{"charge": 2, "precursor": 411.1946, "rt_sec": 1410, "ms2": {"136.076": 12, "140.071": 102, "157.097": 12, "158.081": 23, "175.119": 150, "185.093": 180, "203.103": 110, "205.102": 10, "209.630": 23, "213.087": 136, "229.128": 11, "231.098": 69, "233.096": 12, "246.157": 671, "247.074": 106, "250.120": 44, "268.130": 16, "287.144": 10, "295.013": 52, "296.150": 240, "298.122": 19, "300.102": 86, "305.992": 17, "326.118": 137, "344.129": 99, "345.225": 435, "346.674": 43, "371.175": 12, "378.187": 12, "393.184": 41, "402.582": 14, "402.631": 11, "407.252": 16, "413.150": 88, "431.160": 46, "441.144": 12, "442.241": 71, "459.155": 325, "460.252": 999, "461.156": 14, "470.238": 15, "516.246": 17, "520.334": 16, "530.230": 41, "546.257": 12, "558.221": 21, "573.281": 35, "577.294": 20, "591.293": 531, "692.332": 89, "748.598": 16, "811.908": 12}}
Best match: ETMDVAR
Confidence: firm, 99%
Elemental formula: C32H56N10O13S
Theoretical neutral mass: 820.3749 Da
Bond coverage: 6 of 6
From protein: Signal transducer and activator of transcription 5A (STAT5A, P42229)
Position in protein: 756-762
Order not shown by the fragments: none
Identified fragments: y(4) at 460.25 | y(2) at 246.16 | y(5) at 591.29 | y(3) at 345.23 | b(4)-H2O at 459.16 | y(5)^2 at 296.15 | y(1) at 175.12 | b(2)-H2O at 213.09 | a(2) at 203.10 | int(MD) at 247.07 | b(3)-H2O at 344.13 | y(4)-H2O at 442.24 | b(2) at 231.10 | y(6)^2 at 346.67 | y(5)-H2O at 573.28 | b(5)-H2O at 558.22 | int(TM) at 233.10 | y(2)-NH3 at 229.13 | y(5)-H2O^2 at 287.14 | int(TM-CO) at 205.10

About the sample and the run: The sample analysed here came from Homo sapiens. The method of fragmentation was HCD.